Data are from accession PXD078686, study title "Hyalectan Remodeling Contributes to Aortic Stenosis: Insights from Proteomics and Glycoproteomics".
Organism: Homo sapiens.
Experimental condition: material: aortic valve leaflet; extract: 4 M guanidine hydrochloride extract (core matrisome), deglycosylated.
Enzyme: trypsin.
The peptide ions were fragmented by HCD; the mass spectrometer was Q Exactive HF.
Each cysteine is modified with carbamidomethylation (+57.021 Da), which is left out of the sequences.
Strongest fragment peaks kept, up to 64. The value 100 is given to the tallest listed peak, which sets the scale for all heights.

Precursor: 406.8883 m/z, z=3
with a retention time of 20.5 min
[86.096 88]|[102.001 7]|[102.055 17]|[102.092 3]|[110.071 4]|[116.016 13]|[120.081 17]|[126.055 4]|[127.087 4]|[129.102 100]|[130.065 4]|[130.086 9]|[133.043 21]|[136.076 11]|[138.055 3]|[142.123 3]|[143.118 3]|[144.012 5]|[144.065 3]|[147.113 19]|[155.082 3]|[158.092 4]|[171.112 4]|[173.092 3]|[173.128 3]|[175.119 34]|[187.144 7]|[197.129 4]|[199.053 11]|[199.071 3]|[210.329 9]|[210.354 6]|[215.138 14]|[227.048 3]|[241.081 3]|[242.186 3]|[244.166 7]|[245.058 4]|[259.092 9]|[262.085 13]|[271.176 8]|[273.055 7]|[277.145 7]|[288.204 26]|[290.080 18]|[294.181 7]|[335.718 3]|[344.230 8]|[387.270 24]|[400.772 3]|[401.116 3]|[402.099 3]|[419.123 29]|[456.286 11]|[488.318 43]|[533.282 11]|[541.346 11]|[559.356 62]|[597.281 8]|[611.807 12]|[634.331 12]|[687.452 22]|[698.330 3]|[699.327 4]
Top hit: CEEIKATVIR
Reliability: high
PTMs: only the fixed ones
Elemental formula: C51H91N15O17S
Mass error: -0.6 ppm
Observed mass: 1217.643 Da
What each peak is: [(86.096, "immonium L/I"), (102.055, "immonium E"), (133.043, "a(1)"), (155.082, "AT-H2O internal"), (158.092, "y(1)-NH3"), (173.092, "AT internal"), (175.119, "y(1)"), (241.081, "EE-H2O internal"), (242.186, "IK internal"), (259.092, "EE internal"), (262.085, "a(2)"), (271.176, "y(2)-NH3"), (288.204, "y(2)"), (290.080, "b(2)"), (335.718, "y(6)-NH3^2+"), (344.230, "y(6)^2+"), (387.270, "y(3)"), (400.772, "y(7)^2+"), (401.116, "b(3)-H2O"), (419.123, "b(3)"), (456.286, "y(8)-H2O^2+"), (488.318, "y(4)"), (541.346, "y(5)-H2O"), (559.356, "y(5)"), (687.452, "y(6)")]